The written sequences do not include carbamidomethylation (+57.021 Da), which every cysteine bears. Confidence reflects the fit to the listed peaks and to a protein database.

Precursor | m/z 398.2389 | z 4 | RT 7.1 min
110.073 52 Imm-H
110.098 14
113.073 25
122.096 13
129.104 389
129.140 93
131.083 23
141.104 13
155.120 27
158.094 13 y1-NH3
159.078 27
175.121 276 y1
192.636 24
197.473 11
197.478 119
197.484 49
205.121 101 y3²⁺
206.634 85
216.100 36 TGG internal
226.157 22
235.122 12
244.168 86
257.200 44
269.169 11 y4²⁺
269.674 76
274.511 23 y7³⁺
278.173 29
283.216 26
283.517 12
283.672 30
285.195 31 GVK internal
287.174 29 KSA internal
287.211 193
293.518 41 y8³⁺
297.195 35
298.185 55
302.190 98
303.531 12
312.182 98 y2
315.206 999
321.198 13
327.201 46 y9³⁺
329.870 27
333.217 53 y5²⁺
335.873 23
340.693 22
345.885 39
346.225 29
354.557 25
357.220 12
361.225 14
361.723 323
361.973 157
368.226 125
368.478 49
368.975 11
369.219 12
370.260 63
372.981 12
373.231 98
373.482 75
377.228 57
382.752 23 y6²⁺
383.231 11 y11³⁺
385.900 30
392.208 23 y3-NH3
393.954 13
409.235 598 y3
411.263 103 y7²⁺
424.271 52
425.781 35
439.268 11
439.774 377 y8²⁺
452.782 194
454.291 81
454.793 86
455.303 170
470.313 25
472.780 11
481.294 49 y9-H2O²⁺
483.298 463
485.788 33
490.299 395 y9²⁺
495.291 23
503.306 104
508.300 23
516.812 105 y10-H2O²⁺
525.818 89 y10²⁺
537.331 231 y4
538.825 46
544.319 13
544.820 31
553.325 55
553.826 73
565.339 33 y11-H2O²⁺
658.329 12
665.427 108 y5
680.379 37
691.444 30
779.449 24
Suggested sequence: RKSAPATGGVKKPHR
Certainty: confident, 98%
Mods: none | Theoretical neutral mass: 1588.9274 Da | Explained intensity: 35% | Backbone bonds with an ion: 11 of 14 | Observed mass: 1588.926 Da | Order taken from the database: R1-A4

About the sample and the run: Sample: Homo sapiens. Sample details: strain: HEK293; material: cells; fraction: 02. Fragmentation: HCD.